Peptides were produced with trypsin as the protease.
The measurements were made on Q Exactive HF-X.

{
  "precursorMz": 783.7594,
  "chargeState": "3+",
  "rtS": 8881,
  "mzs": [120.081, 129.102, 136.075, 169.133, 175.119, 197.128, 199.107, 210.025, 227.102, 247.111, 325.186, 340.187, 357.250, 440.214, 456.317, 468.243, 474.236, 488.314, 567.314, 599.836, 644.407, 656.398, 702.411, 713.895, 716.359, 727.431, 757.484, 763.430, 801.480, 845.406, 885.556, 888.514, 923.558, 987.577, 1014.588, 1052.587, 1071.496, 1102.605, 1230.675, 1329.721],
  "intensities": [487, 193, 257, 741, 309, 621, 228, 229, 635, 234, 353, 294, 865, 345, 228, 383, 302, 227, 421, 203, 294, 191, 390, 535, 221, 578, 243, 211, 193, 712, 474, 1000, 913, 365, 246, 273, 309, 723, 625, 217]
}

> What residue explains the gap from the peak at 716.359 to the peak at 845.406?
The spacing comes out at 129.047. That corresponds to glutamate (E), residue mass 129.043.

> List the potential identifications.
M[+15.9949]VNIELEPEIIEPVAAEVPLK (secure)

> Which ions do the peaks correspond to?
y3 = 357.250 | y4 = 456.317 | y6 = 656.398 | y7 = 727.431 | y9 = 923.558 | y10 = 1052.587 | b2 = 247.111 | b4 = 474.236 | b6 = 716.359 | b7 = 845.406 | b9 = 1071.496 | y1-H2O = 129.102 | internal-LEP = 340.187 | internal-PVAAE = 468.243 | internal-PVAAEV = 567.314

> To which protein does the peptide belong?
Uncharacterized protein (DPMN_088340, A0A9D4QX75, Dreissena polymorpha), residues 72 to 92.

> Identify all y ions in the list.
y3, y4, y6, y7, y9 and y10.